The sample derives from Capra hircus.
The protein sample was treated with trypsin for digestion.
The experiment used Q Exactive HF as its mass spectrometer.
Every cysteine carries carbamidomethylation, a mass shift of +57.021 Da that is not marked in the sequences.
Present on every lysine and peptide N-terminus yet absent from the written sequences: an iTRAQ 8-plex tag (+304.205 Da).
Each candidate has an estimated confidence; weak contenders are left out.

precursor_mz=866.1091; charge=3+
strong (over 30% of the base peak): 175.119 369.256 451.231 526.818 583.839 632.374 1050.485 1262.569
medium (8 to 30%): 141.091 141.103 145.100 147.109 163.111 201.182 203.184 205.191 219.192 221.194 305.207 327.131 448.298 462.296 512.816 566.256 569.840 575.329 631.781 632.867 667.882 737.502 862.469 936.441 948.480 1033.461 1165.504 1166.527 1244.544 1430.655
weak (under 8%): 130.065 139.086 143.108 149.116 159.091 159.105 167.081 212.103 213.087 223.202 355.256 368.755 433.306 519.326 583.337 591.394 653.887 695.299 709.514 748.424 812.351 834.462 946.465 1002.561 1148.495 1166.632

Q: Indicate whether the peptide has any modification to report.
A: Yes, the peptide carries deamidation on N8.

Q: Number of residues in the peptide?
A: 17 residues long.

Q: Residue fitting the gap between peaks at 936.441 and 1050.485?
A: The step is 114.044; asparagine (N) has residue mass 114.043 and matches it.

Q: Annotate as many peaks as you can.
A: y1 +R 175.119; y3 +FE 451.231; y4 +D 566.256; y5 +E 695.299; y8 +AGL 936.441; y9 +N 1050.485; y10 +N[+0.9840] 1165.504; y11 +P 1262.569; y11^2+ 631.781; y13 +PA 1430.655; b1 +K 737.502; b1^2+ 369.256; b2^2+ +W 462.296; b3^2+ +E 526.818; b4^2+ +N 583.839; b5^2+ +P 632.374; b6^2+ +A 667.882; y9-NH3 1033.461; y10-NH3 1148.495; y11-H2O 1244.544; b4-NH3^2+ 575.329; a1 709.514; int. NP 212.103; int. PN[+0.9840] 213.087; int. PN[+0.9840]N 327.131; immonium W 159.091

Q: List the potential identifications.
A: KWENPAPN[+0.9840]NAGLEDFER
P(correct): 98%
Not ruled out: none found